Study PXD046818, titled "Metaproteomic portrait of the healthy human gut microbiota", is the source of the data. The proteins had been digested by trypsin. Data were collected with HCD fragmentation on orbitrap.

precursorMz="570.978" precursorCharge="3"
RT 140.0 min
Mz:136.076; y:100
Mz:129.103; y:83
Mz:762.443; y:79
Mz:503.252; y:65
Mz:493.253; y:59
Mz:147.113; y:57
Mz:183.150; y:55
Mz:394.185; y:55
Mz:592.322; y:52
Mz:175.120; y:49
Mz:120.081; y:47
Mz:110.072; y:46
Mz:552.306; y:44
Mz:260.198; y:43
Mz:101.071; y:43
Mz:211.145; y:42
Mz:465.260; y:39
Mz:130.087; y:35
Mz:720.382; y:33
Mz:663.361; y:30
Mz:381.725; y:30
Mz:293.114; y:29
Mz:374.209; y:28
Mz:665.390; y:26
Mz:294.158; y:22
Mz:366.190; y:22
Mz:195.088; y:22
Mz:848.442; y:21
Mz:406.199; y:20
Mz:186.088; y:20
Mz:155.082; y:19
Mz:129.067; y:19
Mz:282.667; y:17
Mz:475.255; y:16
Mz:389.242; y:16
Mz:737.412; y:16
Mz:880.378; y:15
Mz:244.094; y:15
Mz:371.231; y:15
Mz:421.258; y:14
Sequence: AQGHVVAGQTPLYEIK
ID confidence: 99%
Formula: C77H123N21O23
Monoisotopic mass: 1709.9101 Da
Matched intensity: 87%
Neutral mass: 1709.912 Da
Matched peaks:
m/z 101.07: imm. Q
m/z 110.07: imm. H
m/z 129.07: internal-AG
m/z 129.10: y1-H2O
m/z 130.09: y1-NH3
m/z 136.08: imm. Y
m/z 147.11: y1
m/z 183.15: internal-PL-CO
m/z 186.09: internal-QG
m/z 195.09: internal-GH
m/z 211.15: internal-PL
m/z 260.20: y2
m/z 293.11: internal-YE
m/z 294.16: internal-GHV
m/z 366.19: a4
m/z 371.23: y3-H2O
m/z 374.21: internal-PLY
m/z 381.73: y6(2+)
m/z 389.24: y3
m/z 394.19: b4
m/z 406.20: internal-LYE
m/z 465.26: a5
m/z 475.26: internal-TPLY
m/z 493.25: b5
m/z 503.25: internal-PLYE
m/z 552.31: y4
m/z 592.32: b6
m/z 663.36: b7
m/z 665.39: y5
m/z 720.38: b8
m/z 762.44: y6
m/z 848.44: b9